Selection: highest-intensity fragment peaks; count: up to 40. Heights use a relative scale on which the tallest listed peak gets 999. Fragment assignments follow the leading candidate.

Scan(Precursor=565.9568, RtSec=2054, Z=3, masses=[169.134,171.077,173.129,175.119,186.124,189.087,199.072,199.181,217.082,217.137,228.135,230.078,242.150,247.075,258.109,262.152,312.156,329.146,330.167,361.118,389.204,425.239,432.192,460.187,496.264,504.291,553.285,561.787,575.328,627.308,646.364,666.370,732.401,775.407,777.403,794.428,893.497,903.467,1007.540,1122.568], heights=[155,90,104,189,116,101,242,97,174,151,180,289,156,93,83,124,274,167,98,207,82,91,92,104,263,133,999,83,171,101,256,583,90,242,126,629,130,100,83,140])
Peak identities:
553.29  y5
794.43  y7
666.37  y6
230.08  internal DN
312.16  b3-H2O
496.26  y4
199.07  b2-H2O
361.12  internal MDN
175.12  y1
228.14  internal VQ
217.08  b2
329.15  internal DNV
242.15  internal QI
1122.57  y10
893.50  y8
777.40  y7-NH3
262.15  y2
460.19  internal MDNV
627.31  y11²⁺
189.09  a2
330.17  b3
247.08  internal MD
425.24  b4-H2O
561.79  y10²⁺
1007.54  y9
389.20  y7-NH3²⁺
Putative IDs:
  ESILMDNVQIGPHSR (0.99)
Molecular formula: C71H118N22O24S; Calculated monoisotopic mass: 1694.8410 Da; Error: +4.5 ppm; Share of listed intensity explained: 75%; Protein match: Glucose-1-phosphate adenylyltransferase (glgC, A0A0S4KXV4); Organism: Candidatus Nitrospira; Measured neutral mass: 1694.849 Da

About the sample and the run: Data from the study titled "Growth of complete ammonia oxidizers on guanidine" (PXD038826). The specimen is from Candidatus Nitrospira inopinata. The proteins had been digested by trypsin. Instrument: Q Exactive HF; fragmentation: HCD.